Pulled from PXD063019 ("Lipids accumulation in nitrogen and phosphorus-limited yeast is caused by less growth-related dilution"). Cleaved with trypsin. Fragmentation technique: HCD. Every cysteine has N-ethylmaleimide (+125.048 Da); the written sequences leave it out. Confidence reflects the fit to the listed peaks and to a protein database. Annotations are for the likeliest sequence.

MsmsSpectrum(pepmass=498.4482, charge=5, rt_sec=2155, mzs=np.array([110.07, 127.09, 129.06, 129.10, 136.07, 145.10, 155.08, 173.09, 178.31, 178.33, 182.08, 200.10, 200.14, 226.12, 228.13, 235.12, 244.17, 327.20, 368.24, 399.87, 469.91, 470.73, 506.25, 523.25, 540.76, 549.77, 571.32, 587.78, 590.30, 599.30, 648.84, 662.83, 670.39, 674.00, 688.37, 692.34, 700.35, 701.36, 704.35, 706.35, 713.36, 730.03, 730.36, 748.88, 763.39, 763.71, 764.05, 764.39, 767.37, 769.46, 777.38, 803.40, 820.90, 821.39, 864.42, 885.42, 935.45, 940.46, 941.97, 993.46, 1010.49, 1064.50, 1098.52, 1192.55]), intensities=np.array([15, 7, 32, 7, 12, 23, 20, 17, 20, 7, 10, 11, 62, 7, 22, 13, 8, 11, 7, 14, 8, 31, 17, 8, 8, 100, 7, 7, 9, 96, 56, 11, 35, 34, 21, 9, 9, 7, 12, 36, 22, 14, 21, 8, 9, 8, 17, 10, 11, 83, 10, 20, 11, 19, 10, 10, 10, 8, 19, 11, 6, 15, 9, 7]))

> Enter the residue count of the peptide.
Its length is 25 residues.

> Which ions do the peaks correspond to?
[(688.37, "y6"), (803.40, "y7"), (940.46, "y8"), (470.73, "y8²⁺"), (506.25, "y9²⁺"), (1098.52, "y10"), (549.77, "y10²⁺"), (599.30, "y11²⁺"), (399.87, "y11³⁺"), (648.84, "y12²⁺"), (713.36, "y13²⁺"), (748.88, "y14²⁺"), (777.38, "y15²⁺"), (820.90, "y16²⁺"), (885.42, "y17²⁺"), (941.97, "y18²⁺"), (1010.49, "y19²⁺"), (674.00, "y19³⁺"), (706.35, "y20³⁺"), (730.03, "y21³⁺"), (763.71, "y22³⁺"), (129.06, "b2"), (200.10, "b3"), (935.45, "b10"), (1192.55, "b13"), (129.10, "y1-H2O"), (540.76, "y10-H2O²⁺"), (590.30, "y11-H2O²⁺"), (704.35, "y13-H2O²⁺"), (701.36, "b8-H2O"), (523.25, "b12-H2O²⁺"), (587.78, "b13-H2O²⁺"), (730.36, "b16-H2O²⁺"), (145.10, "internal AT-CO"), (155.08, "internal AT-H2O"), (173.09, "internal AT"), (235.12, "internal PH"), (110.07, "imm H"), (764.05, "y22³⁺ M+1")]

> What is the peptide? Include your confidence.
- GAATAPHLESGAEVVSAHDGVNRDK - confident

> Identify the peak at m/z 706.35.
Ion: y20³⁺. m/z: 706.35. Corresponds to the last 20 residues (PHLESGAEVVSAHDGVNRDK), charge 3+.

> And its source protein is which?
RHTO0S27e01574g1_1 (RHTO0S_27e01574g, A0A061BHT4, Rhodotorula toruloides), residues 20 to 44; the same sequence is also encoded elsewhere (other genes: 1).